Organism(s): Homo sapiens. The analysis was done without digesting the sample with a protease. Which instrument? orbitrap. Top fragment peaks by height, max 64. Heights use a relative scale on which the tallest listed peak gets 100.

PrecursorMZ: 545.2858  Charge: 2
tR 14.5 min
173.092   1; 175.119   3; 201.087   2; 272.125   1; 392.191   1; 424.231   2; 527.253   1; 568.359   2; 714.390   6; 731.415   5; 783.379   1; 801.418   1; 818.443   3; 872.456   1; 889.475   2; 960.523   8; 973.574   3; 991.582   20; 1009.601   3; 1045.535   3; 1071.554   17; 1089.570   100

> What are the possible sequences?
  EAASPTTRTR | 99%

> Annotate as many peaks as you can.
1089.57	prec
960.52	y_9
714.39	y_6-NH3
731.42	y_6
818.44	y_7
175.12	y_1
201.09	b_2
872.46	y_8-NH3
801.42	y_7-NH3
173.09	a_2
272.13	b_3

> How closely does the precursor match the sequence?
Calc. m/z 545.2860, error -0.4 ppm.

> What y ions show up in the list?
y1, y6, y7 and y9.

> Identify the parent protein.
Zinc finger C3HC-type protein 1 (ZC3HC1, Q86WB0), residues 367 to 376.